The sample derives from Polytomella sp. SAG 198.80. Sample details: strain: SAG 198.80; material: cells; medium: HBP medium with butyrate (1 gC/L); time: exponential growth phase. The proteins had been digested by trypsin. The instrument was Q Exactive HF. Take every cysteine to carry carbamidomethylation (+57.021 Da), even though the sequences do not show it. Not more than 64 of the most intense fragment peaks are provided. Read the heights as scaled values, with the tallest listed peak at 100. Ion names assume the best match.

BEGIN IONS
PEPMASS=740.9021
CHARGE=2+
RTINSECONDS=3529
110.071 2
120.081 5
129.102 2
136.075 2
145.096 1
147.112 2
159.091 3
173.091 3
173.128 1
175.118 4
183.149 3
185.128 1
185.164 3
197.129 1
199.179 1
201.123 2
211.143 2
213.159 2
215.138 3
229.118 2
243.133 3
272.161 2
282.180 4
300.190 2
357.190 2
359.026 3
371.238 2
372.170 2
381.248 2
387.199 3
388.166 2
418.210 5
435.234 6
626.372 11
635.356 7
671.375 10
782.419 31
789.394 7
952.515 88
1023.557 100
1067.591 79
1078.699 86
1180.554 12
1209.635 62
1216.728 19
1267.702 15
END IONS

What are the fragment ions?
{"y1": 175.118, "y3": 435.234, "y5": 635.356, "y6": 782.419, "y8": 952.515, "y9": 1023.557, "y10": 1209.635, "b2": 173.091, "b3": 272.161, "y3-NH3": 418.210, "a2": 145.096, "internal SL-CO": 173.128, "internal LP-CO": 183.149, "internal SL": 201.123, "internal LP": 211.143, "internal AVW": 357.190, "imm. F": 120.081, "imm. Y": 136.075, "imm. W": 159.091}

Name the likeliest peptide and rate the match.
TAVWAGLFSLPYR (very high)

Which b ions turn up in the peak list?
b2 and b3.

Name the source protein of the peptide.
Glycolipid transfer protein domain-containing protein (PPAR00522_LOCUS17107, A0A7S0VAD0, Polytomella parva), residues 141 to 153.

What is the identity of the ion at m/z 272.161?
The identity of the m/z 272.161 peak is b3: the first 3 residues (TAV), charge 1+.